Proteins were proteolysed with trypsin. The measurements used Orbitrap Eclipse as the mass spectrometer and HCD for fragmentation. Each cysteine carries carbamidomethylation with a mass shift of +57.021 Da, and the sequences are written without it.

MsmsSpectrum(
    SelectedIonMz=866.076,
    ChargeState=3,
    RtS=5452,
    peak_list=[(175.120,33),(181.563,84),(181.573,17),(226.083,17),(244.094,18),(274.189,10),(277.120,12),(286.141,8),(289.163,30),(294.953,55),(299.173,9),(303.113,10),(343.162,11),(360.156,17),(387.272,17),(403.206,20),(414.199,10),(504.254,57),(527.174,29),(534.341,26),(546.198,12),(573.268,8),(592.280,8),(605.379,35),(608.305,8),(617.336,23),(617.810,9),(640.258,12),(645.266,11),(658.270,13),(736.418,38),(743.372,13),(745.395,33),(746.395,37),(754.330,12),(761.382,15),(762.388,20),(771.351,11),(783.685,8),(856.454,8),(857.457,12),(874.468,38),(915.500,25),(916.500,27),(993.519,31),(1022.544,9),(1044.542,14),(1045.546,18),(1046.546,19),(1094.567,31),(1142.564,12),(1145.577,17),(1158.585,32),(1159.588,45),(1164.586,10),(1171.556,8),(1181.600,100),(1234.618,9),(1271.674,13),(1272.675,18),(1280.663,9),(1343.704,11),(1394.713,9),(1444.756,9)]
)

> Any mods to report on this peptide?
None to report.

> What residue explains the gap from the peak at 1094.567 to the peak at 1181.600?
Peak-to-peak difference 87.033; matches serine (S), residue mass 87.032.

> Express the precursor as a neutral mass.
Neutral mass = 3 × (m/z − 1.00728) = 2595.206 Da.

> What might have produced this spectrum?
ENEGDLICAAENVSTEQMAFLVR
ID confidence: 0.99

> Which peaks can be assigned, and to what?
ion	m/z
y1+	175.120
y2+	274.189
y3+	387.272
y4+	534.341
y5+	605.379
y6+	736.418
y8+	993.519
y9+	1094.567
y10+	1181.600
y11+	1280.663
y12+	1394.713
y13++	762.388
b2+	244.094
b6+	658.270
b7+	771.351
b2-H2O+	226.083
b5-H2O+	527.174
b6-H2O+	640.258
b7-NH3+	754.330
internal-GDL	286.141
internal-CAA	303.113
internal-ENV	343.162
internal-AENV	414.199